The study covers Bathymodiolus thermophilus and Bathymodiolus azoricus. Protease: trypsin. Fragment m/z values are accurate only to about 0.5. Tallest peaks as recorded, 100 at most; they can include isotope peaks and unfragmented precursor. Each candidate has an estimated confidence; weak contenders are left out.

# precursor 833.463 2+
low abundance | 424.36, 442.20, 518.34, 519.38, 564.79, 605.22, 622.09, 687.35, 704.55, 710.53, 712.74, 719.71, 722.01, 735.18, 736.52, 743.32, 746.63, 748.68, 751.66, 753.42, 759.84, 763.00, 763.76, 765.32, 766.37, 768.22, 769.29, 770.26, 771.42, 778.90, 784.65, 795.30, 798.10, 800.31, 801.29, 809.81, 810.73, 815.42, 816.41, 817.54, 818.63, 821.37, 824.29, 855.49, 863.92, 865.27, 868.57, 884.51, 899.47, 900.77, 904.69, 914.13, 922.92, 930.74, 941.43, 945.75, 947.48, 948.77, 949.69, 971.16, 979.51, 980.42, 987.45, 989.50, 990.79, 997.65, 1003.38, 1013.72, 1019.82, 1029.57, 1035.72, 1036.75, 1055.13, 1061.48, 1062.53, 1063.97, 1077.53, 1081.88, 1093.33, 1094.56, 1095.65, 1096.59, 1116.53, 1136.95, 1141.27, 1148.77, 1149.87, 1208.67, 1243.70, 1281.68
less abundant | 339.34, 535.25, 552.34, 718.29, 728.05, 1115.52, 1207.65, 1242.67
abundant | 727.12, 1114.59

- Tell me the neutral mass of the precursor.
  That works out to 1664.911 Da: (m/z − 1.00728) × 2.

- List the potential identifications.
  VNPLQPSIVSIIDDR
How sure: confident, 99%
Other candidates: nothing close

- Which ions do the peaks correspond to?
  b4 424.36, y4 518.34, b5-NH3 535.25, b5 552.34, y6 718.29, y13++ 727.12, b7 736.52, b10 1035.72, b10 13C 1036.75, y10 1114.59, y10 13C 1115.52, b11 1148.77, b11 13C 1149.87, y11 1242.67

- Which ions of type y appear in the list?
  y4, y6, y10, y11 and y13.

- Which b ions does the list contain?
  b4, b5, b7, b10 and b11.